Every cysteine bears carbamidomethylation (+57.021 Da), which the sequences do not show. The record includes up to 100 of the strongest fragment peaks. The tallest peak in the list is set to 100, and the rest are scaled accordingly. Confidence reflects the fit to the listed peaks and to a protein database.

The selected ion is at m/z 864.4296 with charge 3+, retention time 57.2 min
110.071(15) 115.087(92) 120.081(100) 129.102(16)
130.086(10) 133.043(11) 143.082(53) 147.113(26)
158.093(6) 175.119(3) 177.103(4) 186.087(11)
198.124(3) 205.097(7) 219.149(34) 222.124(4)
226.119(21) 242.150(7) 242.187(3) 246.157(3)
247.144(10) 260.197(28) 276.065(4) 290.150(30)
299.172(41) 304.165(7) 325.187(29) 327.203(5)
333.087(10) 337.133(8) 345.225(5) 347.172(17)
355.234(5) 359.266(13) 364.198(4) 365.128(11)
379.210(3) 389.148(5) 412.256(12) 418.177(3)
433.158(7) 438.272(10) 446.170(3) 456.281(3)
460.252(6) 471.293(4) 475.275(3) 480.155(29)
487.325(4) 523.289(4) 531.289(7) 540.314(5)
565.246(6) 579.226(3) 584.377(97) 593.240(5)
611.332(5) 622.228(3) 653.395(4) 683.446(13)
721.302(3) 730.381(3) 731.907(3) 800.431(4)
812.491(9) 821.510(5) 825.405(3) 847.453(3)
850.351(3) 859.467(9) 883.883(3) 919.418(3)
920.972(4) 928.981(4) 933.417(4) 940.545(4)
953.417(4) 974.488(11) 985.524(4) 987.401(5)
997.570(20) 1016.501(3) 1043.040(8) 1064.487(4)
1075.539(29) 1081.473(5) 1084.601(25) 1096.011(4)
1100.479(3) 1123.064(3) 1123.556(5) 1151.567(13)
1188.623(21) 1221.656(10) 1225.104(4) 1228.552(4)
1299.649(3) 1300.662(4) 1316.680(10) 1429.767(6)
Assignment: (carb)-VFGCDLQEHLQHSGQEVPQVLK 99%
Elemental formula: C112H175N33O36S
Monoisotopic mass: 2590.2598 Da
Precursor error: +2.8 ppm
Intensity explained: 70%
Bonds covered: 19 of 21
Protein match: Rho GTPase-activating protein 30 (ARHGAP30, Q7Z6I6)
Neutral mass: 2590.267 Da
Marked peaks: immonium H 110.071; a1 115.087; immonium F 120.081; y1-H2O 129.102; y1-NH3 130.086; immonium C(cam) 133.043; b1 143.082; y1 147.113; GQ-CO internal 158.093; FG-CO internal 177.103; GQ internal 186.087; PQ-CO internal 198.124; FG internal 205.097; PQ internal 226.119; LQ internal 242.150; y2-H2O 242.187; y2 260.197; CD internal 276.065; b2 290.150; VPQ internal 325.187; GCD internal 333.087; b3 347.172; y3 359.266; FGC internal 365.128; HLQ internal 379.210; CDL internal 389.148; PQVL internal 438.272; GCDL internal 446.170; FGCD internal 480.155; y4 487.325; b9 2+ 565.246; y5 584.377; y11 2+ 611.332; b5 622.228; y6 683.446; y13 2+ 731.907; y14 2+ 800.431; y7 812.491; y16 2+ 928.981; y8 940.545; y17 2+ 985.524; y9 997.570; y18 2+ 1043.040; y10 1084.601; y19 2+ 1123.064; y19 2+ iso1 1123.556; y20 2+ 1151.567; y11 1221.656; y21 2+ 1225.104

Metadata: Source organism: Homo sapiens. Sample conditions: clinical group: histologically normal; time: adult; material: CD4+ T cells; extract: basic reversed-phase peptide fractionation; method: basic reversed-phase fractionation, LTQ Orbitrap Velos; fraction: 23. The proteins were cleaved with trypsin. The method of fragmentation was HCD.